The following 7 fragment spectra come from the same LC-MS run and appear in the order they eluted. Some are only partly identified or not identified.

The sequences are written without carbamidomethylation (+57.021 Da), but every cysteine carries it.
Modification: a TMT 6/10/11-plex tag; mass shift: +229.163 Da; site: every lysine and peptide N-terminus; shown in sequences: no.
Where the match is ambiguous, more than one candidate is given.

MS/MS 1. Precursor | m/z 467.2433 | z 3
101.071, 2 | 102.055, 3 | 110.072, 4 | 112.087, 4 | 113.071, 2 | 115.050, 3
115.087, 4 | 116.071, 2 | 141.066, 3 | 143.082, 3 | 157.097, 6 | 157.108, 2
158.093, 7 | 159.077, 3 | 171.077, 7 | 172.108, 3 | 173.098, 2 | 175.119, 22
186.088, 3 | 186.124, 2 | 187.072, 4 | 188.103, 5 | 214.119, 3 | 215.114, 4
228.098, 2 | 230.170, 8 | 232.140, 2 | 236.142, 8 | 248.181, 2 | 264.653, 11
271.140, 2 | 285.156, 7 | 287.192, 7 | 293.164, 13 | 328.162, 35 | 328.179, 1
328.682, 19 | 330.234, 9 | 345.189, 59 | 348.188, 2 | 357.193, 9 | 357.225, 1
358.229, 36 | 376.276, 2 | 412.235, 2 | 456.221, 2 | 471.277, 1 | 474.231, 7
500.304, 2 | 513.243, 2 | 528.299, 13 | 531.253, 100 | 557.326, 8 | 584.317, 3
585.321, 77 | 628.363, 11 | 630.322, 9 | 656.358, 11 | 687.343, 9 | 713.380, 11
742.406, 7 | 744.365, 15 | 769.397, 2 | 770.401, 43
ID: GAP(+15.99)GGAGGVGEP(+15.99)GR [90%]
Peaks accounted for:
102.055: imm. E
112.087: imm. R-NH3
115.050: int GG
143.082: int P(+15.99)G-CO
157.097: int GV
157.108: y(1)-H2O
158.093: y(1)-NH3
159.077: int GE-CO
171.077: int P(+15.99)G
173.098: y(3)²⁺
175.119: y(1)
186.088: int GGA
187.072: int GE
214.119: int GGV
215.114: y(2)-NH3
228.098: int P(+15.99)GG
230.170: whole tag
232.140: y(2)
271.140: int GGVG
285.156: int AGGV
287.192: b(1)
328.162: y(3)-NH3
330.234: a(2)
345.189: y(3)
358.229: b(2)
456.221: y(4)-H2O
471.277: b(3)
474.231: y(4)
500.304: a(4)
513.243: y(5)-H2O
528.299: b(4)
531.253: y(5)
557.326: a(5)
585.321: b(5)
628.363: a(6)
630.322: y(6)
656.358: b(6)
687.343: y(7)
713.380: b(7)
742.406: a(8)
744.365: y(8)
770.401: b(8)

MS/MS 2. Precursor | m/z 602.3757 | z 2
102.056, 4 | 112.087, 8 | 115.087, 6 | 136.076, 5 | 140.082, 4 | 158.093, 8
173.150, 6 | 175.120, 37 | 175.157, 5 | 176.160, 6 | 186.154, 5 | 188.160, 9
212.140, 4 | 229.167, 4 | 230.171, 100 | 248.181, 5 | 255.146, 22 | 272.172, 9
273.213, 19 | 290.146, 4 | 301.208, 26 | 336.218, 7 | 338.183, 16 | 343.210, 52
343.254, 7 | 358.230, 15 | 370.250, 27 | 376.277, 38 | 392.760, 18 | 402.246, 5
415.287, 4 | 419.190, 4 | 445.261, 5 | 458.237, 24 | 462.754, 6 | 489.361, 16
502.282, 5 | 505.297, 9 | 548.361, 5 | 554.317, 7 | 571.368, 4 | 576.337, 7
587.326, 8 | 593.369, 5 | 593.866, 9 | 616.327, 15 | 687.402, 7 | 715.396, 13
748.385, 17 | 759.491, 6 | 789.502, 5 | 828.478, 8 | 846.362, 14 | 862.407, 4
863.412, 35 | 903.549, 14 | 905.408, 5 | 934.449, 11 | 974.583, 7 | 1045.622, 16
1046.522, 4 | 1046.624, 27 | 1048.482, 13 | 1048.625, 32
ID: AGSGNVLK [99%]
Peaks accounted for:
230.171: whole tag
273.213: a(1)
301.208: b(1)
358.230: b(2)
376.277: y(1)
445.261: b(3)
489.361: y(2)
502.282: b(4)
593.369: parent-H2O²⁺
593.866: parent-NH3²⁺
616.327: b(5)
687.402: a(6)
715.396: b(6)
759.491: y(5)
828.478: b(7)
903.549: y(7)

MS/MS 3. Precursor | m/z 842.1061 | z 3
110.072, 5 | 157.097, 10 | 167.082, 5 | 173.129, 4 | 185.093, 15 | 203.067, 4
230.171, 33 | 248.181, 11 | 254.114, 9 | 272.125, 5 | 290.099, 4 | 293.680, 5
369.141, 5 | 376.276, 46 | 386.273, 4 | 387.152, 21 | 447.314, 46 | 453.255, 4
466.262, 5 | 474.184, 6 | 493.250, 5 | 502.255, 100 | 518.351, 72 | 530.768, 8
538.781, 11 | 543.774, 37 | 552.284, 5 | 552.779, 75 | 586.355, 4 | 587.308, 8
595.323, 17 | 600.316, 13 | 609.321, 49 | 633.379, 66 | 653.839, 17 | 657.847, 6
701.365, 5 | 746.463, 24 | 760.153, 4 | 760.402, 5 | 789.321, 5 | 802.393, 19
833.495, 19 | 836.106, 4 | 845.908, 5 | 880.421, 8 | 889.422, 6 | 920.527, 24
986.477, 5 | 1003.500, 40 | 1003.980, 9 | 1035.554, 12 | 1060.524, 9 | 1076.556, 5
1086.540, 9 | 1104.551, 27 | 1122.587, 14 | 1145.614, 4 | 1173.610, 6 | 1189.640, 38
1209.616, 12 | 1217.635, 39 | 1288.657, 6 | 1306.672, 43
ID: RAEAGSSDTLPSSDSSLDAAK selected as M+1 [99%]
Peaks accounted for:
157.097: int PS-CO
167.082: int PS-H2O
185.093: int PS
203.067: int SD
230.171: whole tag
254.114: int AEA-H2O
272.125: int AEA
290.099: int SSD
293.680: b(3)²⁺
376.276: y(1)
386.273: b(1)
387.152: int PSSD
447.314: y(2)
474.184: int PSSDS
493.250: b(8)-H2O²⁺
502.255: b(8)²⁺
518.351: y(3)
543.774: b(9)-H2O²⁺
552.779: b(9)²⁺
586.355: b(3)
600.316: b(10)-H2O²⁺
609.321: b(10)²⁺
633.379: y(4)
653.839: y(11)²⁺
657.847: b(11)²⁺
701.365: b(12)²⁺
746.463: y(5)
802.393: b(14)²⁺
833.495: y(6)
845.908: b(15)²⁺
880.421: b(16)-H2O²⁺
889.422: b(16)²⁺
920.527: y(7)
986.477: b(8)-NH3
1003.500: b(8)
1035.554: y(8)
1060.524: y(20)-H2O²⁺
1076.556: a(9)
1086.540: b(9)-H2O
1104.551: b(9)
1122.587: y(9)
1189.640: a(10)
1209.616: y(10)
1217.635: b(10)
1288.657: y(11)-H2O
1306.672: y(11)

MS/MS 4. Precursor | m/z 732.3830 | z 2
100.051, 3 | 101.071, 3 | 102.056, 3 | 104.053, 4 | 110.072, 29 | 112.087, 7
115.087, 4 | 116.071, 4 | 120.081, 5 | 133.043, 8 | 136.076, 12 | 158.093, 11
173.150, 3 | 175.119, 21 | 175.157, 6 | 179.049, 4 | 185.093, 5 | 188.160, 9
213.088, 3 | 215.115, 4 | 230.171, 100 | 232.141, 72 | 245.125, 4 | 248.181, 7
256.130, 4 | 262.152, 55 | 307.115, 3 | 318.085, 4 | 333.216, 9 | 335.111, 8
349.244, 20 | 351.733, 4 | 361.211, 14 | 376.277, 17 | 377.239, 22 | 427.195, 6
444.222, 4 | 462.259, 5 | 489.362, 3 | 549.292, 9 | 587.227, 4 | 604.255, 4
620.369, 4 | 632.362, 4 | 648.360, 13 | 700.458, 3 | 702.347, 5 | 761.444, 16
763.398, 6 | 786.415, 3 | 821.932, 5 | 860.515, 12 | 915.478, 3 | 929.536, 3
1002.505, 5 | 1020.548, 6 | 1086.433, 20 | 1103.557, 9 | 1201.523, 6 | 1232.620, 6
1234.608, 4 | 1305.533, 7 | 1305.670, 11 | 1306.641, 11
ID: MTSVLVCPDGR [99%]
Peaks accounted for:
104.053: imm. M
112.087: imm. R-NH3
133.043: imm. C(cam)
158.093: y(1)-NH3
175.119: y(1)
215.115: y(2)-NH3
230.171: whole tag
232.141: y(2)
333.216: a(1)
361.211: b(1)
427.195: y(4)-NH3
444.222: y(4)
462.259: b(2)
549.292: b(3)
587.227: y(5)-NH3
604.255: y(5)
620.369: a(4)
648.360: b(4)
761.444: b(5)
860.515: b(6)
915.478: y(8)
1002.505: y(9)
1020.548: b(7)
1103.557: y(10)
1232.620: b(9)

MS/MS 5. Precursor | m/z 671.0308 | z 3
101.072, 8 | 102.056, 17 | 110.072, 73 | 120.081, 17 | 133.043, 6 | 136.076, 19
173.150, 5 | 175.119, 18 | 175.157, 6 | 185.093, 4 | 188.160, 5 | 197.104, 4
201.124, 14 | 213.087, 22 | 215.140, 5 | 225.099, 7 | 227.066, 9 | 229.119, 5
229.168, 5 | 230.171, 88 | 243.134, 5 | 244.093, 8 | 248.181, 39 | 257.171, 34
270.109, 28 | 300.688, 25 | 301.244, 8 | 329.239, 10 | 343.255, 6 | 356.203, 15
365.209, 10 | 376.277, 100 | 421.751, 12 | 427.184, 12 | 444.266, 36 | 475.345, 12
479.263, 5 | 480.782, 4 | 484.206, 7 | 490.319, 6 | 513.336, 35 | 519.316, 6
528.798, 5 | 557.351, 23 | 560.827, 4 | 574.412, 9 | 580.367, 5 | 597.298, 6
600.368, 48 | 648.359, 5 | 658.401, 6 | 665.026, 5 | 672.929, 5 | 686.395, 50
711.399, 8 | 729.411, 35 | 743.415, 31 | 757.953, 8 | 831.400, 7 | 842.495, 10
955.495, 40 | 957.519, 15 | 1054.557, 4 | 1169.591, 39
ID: VDIEGPDVDIESHK [75%]
Peaks accounted for:
102.056: imm. E
110.072: imm. H
185.093: int PD-CO
197.104: int SH-CO
201.124: int DI-CO
213.087: int PD
215.140: int IE-CO
225.099: int SH
229.119: int DI
230.171: whole tag
243.134: int IE
257.171: y(2)²⁺
270.109: int GPD
300.688: y(3)²⁺
301.244: a(1)
329.239: b(1)
356.203: y(4)-H2O²⁺
365.209: y(4)²⁺
376.277: y(1)
421.751: y(5)²⁺
427.184: int PDVD
444.266: b(2)
479.263: y(6)²⁺
513.336: y(2)
528.798: y(7)²⁺
557.351: b(3)
600.368: y(3)
658.401: a(4)
665.026: parent-H2O³⁺
686.395: b(4)
711.399: y(4)-H2O
729.411: y(4)
743.415: b(5)
842.495: y(5)
955.495: b(7)
957.519: y(6)
1054.557: b(8)
1169.591: b(9)

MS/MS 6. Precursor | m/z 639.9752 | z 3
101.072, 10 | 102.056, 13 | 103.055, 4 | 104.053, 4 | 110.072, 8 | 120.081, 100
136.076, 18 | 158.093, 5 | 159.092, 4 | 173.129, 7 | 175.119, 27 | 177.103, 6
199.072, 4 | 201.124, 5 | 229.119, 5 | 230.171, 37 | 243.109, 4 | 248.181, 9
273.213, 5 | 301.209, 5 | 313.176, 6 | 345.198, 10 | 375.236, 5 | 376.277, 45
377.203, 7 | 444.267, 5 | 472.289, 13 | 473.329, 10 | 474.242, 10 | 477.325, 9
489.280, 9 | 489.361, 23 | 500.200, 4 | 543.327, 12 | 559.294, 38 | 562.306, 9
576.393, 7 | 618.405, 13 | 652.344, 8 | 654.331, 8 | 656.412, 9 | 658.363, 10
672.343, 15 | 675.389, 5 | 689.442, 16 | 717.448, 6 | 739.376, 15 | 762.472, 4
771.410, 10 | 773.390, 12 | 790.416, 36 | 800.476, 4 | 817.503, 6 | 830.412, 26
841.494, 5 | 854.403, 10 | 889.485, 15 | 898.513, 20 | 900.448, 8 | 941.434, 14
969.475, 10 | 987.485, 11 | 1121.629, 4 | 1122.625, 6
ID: DVDVN(+0.98)GFSDSYNSLR [90%]
Peaks accounted for:
120.081: imm. F
136.076: imm. Y
158.093: y(1)-NH3
175.119: y(1)
230.171: whole tag
345.198: b(1)
375.236: y(3)
444.267: b(2)
489.280: y(4)
559.294: b(3)
652.344: y(5)
658.363: b(4)
739.376: y(6)
773.390: b(5)
830.412: b(6)
854.403: y(7)
941.434: y(8)

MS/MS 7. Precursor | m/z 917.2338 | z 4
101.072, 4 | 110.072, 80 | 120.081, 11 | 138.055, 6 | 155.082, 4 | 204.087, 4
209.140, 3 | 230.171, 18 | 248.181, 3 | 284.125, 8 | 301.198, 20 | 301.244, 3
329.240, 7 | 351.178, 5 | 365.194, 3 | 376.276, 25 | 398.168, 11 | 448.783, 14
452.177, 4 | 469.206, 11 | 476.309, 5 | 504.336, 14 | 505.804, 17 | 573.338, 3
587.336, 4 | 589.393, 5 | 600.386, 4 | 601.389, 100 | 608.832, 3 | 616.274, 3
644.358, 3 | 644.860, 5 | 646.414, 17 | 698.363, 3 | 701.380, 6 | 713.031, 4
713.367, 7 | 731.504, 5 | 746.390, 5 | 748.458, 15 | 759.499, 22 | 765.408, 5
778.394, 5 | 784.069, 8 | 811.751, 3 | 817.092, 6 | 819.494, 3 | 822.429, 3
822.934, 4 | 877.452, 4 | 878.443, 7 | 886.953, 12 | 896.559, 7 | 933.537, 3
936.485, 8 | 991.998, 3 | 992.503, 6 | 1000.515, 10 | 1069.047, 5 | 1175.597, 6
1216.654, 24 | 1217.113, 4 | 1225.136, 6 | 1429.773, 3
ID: VFLGLHNYNNQNEVQHVNVPGENAFPQK selected as M+1 [99%]
Peaks accounted for:
101.072: imm. Q
110.072: imm. H
120.081: imm. F
155.082: int PG
230.171: whole tag
284.125: int PGE
301.198: y(3)²⁺
301.244: a(1)
329.240: b(1)
351.178: int HVN
365.194: int LHN
376.276: y(1)
398.168: int PGEN
448.783: b(6)²⁺
469.206: int PGENA
476.309: b(2)
504.336: y(2)
505.804: b(7)²⁺
587.336: b(8)²⁺
589.393: b(3)
601.389: y(3)
608.832: y(9)²⁺
616.274: int PGENAF
644.358: b(9)²⁺
644.860: b(9)²⁺ isotope
646.414: b(4)
701.380: b(10)²⁺
713.031: b(16)³⁺
713.367: b(16)³⁺ isotope
731.504: a(5)
748.458: y(4)
759.499: b(5)
765.408: b(11)²⁺
784.069: b(18)³⁺
817.092: b(19)³⁺
819.494: y(5)
822.429: b(12)²⁺
822.934: b(12)²⁺ isotope
878.443: b(13)-NH3²⁺
886.953: b(13)²⁺
896.559: b(6)
933.537: y(6)
936.485: b(14)²⁺
991.998: b(15)-NH3²⁺
992.503: b(15)-NH3²⁺ isotope
1000.515: b(15)²⁺
1069.047: b(16)²⁺
1175.597: b(18)²⁺
1216.654: y(9)
1225.136: b(19)²⁺
1429.773: y(11)

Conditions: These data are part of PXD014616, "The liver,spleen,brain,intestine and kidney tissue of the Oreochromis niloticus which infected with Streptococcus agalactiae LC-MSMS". The specimen is from Oreochromis niloticus niloticus. Sample conditions: fraction: 5. Proteolytic enzyme: trypsin. Spectra were acquired by HCD fragmentation; the instrument was Q Exactive.